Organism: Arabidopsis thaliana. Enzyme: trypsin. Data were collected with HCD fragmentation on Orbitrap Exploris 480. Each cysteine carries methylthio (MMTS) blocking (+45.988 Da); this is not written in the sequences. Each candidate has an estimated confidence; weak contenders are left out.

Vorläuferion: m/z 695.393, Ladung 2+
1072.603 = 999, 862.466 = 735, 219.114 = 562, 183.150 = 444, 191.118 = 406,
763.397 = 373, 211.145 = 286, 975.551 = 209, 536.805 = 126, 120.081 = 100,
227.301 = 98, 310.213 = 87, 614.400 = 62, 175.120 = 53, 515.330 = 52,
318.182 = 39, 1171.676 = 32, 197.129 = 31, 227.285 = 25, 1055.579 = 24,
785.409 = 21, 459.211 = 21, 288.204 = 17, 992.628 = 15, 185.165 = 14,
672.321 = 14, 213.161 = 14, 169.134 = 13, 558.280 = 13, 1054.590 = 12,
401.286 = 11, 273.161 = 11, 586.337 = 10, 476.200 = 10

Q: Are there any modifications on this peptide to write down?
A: None.

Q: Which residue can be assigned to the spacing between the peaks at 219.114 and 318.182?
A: The two peaks differ by 99.068; this matches valine (V), residue mass 99.068.

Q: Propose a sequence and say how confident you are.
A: {"AFVPIVCVNLLR": "99%"}

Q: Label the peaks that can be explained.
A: 175.120 [y1]; 288.204 [y2]; 401.286 [y3]; 515.330 [y4]; 614.400 [y5]; 763.397 [y6]; 862.466 [y7]; 975.551 [y8]; 1072.603 [y9]; 536.805 [y9^2]; 1171.676 [y10]; 586.337 [y10^2]; 219.114 [b2]; 318.182 [b3]; 1055.579 [y9-17]; 191.118 [a2]; 169.134 [internal VP-28]; 183.150 [internal PI-28]; 185.165 [internal IV-28]; 197.129 [internal VP]; 211.145 [internal PI]; 213.161 [internal IV]; 310.213 [internal VPI]; 459.211 [internal PIVC]; 476.200 [internal CVNL]; 558.280 [internal PIVCV]; 672.321 [internal PIVCVN]; 120.081 [Imm-F]

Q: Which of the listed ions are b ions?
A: b2 and b3.

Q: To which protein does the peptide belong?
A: Probable phosphoinositide phosphatase SAC9 (SAC9, Q7XZU0), residues 337 to 348; it is shared, with other genes numbering 4.